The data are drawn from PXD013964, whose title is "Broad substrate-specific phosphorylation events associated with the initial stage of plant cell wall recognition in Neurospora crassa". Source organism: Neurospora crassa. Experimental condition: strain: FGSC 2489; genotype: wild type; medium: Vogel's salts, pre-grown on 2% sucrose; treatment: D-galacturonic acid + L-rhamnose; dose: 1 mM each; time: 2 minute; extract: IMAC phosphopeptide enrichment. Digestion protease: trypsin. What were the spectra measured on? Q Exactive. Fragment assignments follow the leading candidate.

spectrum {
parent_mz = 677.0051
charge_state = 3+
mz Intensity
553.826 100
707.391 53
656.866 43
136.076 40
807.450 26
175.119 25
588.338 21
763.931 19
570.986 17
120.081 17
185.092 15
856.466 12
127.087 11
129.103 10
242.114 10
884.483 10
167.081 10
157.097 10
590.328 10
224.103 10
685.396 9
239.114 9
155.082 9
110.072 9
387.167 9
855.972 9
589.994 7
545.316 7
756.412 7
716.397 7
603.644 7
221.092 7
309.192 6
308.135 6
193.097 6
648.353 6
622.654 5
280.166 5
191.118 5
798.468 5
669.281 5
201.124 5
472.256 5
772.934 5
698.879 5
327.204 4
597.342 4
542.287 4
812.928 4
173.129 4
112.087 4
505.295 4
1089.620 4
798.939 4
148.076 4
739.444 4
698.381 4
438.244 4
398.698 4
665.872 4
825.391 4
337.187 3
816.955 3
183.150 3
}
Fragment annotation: 175.119 y1; 685.396 y7; 505.295 y10^2+; 553.826 y11^2+; 597.342 y12^2+; 665.872 y13^2+; 812.928 y15^2+; 603.644 y17^3+; 622.654 y18^3+; 221.092 b2; 1089.620 y11-17; 545.316 y11-17^2+; 656.866 y13-18^2+; 707.391 y14-98^2+; 763.931 y15-98^2+; 807.450 y16-98^2+; 855.972 y17-98^2+; 884.483 y18-98^2+; 387.167 b4-18; 825.391 b8-98; 193.097 a2; 127.087 int. GP-28; 129.103 int. GV-28; 155.082 int. GP; 157.097 int. GV; 167.081 int. PS-18; 173.129 int. SI-28; 185.092 int. PS; 201.124 int. SI; 224.103 int. GPS-18; 242.114 int. GPS; 438.244 int. SPPR; 110.072 H immonium; 112.087 R-17 immonium; 136.076 Y immonium; 856.466 y17-98^2+ iso1
Best candidate: YGPSIT(+79.97)HSPPRAPGVTGVR (0.55); or YGPSITHS(+79.97)PPRAPGVTGVR (0.40); or YGPS(+79.97)ITHSPPRAPGVTGVR (0.05)
Protein: DUF803 domain membrane protein (NCU04457, Q7RYF0)
Residues: 692-710
Taxon: Neurospora crassa